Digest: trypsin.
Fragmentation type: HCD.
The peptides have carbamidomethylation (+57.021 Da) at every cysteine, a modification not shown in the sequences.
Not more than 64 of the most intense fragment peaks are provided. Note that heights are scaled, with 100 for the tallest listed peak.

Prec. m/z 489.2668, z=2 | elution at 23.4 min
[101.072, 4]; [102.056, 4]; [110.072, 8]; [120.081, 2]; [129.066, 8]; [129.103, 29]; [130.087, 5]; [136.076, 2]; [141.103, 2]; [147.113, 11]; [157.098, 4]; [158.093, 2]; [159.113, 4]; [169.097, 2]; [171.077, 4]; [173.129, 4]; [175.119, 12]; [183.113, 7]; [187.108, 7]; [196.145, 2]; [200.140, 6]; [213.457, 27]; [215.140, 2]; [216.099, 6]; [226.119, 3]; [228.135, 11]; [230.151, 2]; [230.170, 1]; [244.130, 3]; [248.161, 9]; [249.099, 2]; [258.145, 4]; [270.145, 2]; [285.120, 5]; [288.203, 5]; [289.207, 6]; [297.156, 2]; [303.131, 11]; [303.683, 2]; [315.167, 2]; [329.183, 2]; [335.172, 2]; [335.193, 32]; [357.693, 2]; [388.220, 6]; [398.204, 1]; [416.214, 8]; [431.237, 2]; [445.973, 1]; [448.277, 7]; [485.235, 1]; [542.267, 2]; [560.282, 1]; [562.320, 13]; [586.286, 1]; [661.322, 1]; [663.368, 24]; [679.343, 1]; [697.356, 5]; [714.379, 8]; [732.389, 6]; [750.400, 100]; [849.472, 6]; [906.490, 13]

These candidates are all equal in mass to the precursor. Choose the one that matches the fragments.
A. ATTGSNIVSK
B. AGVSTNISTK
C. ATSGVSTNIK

The answer is B.

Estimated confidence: almost certain
Assigned peaks:
  750.400 y7
  335.193 y3
  129.103 y1-H2O
  663.368 y6
  562.320 y5
  906.490 y9
  147.113 y1
  228.135 b3
  303.131 int. STN
  248.161 y2
  129.066 b2
  416.214 b5
  187.108 int. VS
  448.277 y4
  849.472 y8
  216.099 int. TN
  200.140 a3
  388.220 a5
  732.389 y7-H2O
  130.087 y1-NH3
  285.120 int. STN-H2O
  159.113 int. VS-CO
  101.072 a2
  157.098 int. GV
  244.130 int. GVS
  226.119 int. GVS-H2O
  329.183 int. TNI
  297.156 b4-H2O
  315.167 b4
  230.151 y2-H2O
  169.097 int. VS-H2O
  398.204 b5-H2O